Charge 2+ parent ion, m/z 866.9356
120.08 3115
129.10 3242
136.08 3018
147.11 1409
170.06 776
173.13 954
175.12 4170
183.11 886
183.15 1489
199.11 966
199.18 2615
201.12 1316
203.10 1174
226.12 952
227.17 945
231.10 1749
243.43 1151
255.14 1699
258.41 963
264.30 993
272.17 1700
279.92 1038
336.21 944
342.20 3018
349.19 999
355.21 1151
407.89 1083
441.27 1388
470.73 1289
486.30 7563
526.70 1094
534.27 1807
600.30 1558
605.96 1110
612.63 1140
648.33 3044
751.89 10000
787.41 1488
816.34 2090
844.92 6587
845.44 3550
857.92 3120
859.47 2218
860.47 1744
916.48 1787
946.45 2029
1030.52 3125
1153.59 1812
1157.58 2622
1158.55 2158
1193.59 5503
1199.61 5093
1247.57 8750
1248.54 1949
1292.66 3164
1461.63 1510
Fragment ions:
| m/z | ion |
|---|---|
| 175.12 | y1+ |
| 272.17 | y2+ |
| 486.30 | y4+ |
| 916.48 | y8+ |
| 1199.61 | y10+ |
| 600.30 | y10++ |
| 751.89 | y12++ |
| 231.10 | b2+ |
| 534.27 | b4+ |
| 946.45 | b7+ |
| 1247.57 | b10+ |
| 255.14 | y2-NH3+ |
| 355.21 | y3-H2O+ |
| 203.10 | a2+ |
| 857.92 | precursor-H2O++ |
| 199.11 | int TP |
| 120.08 | Imm-F |
Possible identities:
#1 TEFRPWEVSDLTPR (confidence 0.99)
Formula: C78H117N21O24
Precursor error: -0.8 ppm
Bond coverage: 7 of 13
Protein: Cytochrome b-c1 complex subunit 2, mitochondrial (LOC103510564, A0A3Q0J125)
Position in protein: 138-151
Species: Diaphorina citri
Observed mass: 1731.857 Da
Residues whose order the peaks leave open: T1-E2, F3-R4, P5-W6, V8-D10, L11-T12

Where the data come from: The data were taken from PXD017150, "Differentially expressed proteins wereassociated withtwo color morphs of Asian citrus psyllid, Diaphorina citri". This sample is of Diaphorina citri origin. Enzymatic digestion was performed using trypsin. Acquired on Q Exactive.